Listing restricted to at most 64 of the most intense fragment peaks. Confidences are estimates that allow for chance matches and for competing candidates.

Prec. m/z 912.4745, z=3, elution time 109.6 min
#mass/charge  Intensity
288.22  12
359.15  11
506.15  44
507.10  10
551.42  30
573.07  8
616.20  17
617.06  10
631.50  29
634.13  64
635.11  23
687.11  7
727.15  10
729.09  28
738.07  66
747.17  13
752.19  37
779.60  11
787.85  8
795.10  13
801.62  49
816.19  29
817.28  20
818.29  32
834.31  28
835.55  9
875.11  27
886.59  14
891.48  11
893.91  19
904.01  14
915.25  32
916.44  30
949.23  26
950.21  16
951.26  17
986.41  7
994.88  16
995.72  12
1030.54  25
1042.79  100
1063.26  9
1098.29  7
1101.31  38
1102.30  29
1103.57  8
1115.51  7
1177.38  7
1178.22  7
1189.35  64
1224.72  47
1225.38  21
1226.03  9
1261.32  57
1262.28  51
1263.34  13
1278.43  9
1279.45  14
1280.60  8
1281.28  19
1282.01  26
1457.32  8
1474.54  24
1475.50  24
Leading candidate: [TMT6plex]-C[Carbamidomethyl]LIAEVWC[Carbamidomethyl]PVTDLDSIQFALR
Chance of being right: 0.99
Close rivals: none
Chemical formula: C120[13C]4H196N29[15N]O35S2 | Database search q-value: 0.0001 | Precursor neutral mass: 2734.402 Da
Annotated peaks: {"359.15": "y3 +ALR", "506.15": "y4 +F", "634.13": "y5 +Q", "747.17": "y6 +I", "834.31": "y7 +S", "949.23": "y8 +D", "1177.38": "y10 +DL", "1278.43": "y11 +T", "1474.54": "y13 +PV", "738.07": "y13^2+", "818.29": "y14^2+ +C[Carbamidomethyl]", "616.20": "b3 +[TMT6plex]-C[Carbamidomethyl]LI", "687.11": "b4 +A", "816.19": "b5 +E", "915.25": "b6 +V", "1101.31": "b7 +W", "1261.32": "b8 +C[Carbamidomethyl]", "1457.32": "b10 +PV", "779.60": "b11^2+ +T", "893.91": "b13^2+ +DL", "994.88": "b15^2+ +DS", "1115.51": "b17^2+ +IQ", "1189.35": "b18^2+ +F", "1224.72": "b19^2+ +A", "1281.28": "b20^2+ +L", "951.26": "b14^2+ or y16-H2O^2+", "507.10": "y4 isotope", "635.11": "y5 isotope", "950.21": "y8 isotope", "1102.30": "b7 isotope", "1262.28": "b8 isotope", "1475.50": "y13 isotope"}

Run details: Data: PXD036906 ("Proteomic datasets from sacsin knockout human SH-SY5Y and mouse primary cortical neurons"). Sample organism: Mus musculus. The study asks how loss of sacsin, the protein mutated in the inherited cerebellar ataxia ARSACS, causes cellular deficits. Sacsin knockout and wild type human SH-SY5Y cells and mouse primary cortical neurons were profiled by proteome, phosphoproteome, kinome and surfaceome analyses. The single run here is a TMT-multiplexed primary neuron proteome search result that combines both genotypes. Digestion of the proteins employed trypsin. Fragmentation method: CID. Fragment tolerance: 0.5 m/z.